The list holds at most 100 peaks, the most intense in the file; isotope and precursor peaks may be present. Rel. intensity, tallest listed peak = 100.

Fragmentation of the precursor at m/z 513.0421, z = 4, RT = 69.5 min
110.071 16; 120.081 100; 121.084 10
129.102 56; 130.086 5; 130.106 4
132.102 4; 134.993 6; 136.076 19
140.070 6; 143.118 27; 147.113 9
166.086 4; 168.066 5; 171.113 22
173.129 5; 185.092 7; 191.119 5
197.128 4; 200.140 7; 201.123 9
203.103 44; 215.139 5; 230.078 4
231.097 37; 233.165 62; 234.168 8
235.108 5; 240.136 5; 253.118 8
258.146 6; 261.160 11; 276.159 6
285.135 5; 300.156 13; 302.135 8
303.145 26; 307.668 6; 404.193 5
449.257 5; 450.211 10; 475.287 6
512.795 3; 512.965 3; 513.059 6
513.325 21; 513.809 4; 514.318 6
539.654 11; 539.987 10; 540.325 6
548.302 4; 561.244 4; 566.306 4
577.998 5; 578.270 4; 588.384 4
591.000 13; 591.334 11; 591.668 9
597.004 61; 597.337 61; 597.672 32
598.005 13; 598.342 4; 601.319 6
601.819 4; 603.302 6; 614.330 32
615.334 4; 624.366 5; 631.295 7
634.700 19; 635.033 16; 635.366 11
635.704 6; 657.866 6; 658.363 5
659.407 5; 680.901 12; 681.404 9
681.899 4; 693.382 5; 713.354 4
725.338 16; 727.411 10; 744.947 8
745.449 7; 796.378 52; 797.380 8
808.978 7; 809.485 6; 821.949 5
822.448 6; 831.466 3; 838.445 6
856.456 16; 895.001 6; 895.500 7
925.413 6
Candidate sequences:
1. FIGDGAKLVRDAFALAKEK, near certain, 99%
Modified residues: none; Calculated monoisotopic mass: 2048.1419 Da; Mass error: -1.3 ppm; Bonds covered: 10 of 18; Observed mass: 2048.139 Da; Order not shown by the fragments: G5-A6, L8-F13, A14-L15, A16-K17
Assigned peaks: 120.081 is imm F, 121.084 is imm F M+1, 129.102 is y1-H2O, 130.086 is y1-NH3, 130.106 is y1-H2O M+1, 147.113 is y1, 230.078 is int(GDG), 233.165 is a2, 234.168 is a2 M+1, 258.146 is y2-H2O, 261.160 is b2, 276.159 is y2, 475.287 is y4, 539.654 is y15 3+, 539.987 is y15 3+ M+1, 540.325 is y15 3+ M+2, 566.306 is y10-NH3 2+, 577.998 is y16 3+, 597.004 is y17 3+, 597.337 is y17 3+ M+1, 597.672 is y17 3+ M+2, 598.005 is y17 3+ M+3, 634.700 is y18 3+, 635.033 is y18 3+ M+1, 635.366 is y18 3+ M+2, 635.704 is y18 3+ M+3, 659.407 is y6, 680.901 is y12 2+, 681.404 is y12 2+ M+1, 744.947 is y13 2+, 745.449 is y13 2+ M+1, 808.978 is y15 2+, 809.485 is y15 2+ M+1, 895.001 is y17 2+, 895.500 is y17 2+ M+1
Probably co-isolated: TEAFQFHF [z=2] - 166.086 is y1, 231.097 is b2, 302.135 is b3, 303.145 is y2, 450.211 is y3, 578.270 is y4, 725.338 is y5, 796.378 is y6

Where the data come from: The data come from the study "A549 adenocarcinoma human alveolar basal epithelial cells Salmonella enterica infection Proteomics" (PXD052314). The study's record names Escherichia coli and Homo sapiens. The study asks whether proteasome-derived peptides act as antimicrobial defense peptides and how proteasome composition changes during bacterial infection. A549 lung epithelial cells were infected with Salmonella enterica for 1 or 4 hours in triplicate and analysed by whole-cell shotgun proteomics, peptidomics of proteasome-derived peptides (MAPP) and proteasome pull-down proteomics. Recorded for this sample: strain: A549; material: cells. The analysis was done without digesting the sample with a protease. Mass spectrometer Orbitrap Exploris 480, fragmentation HCD.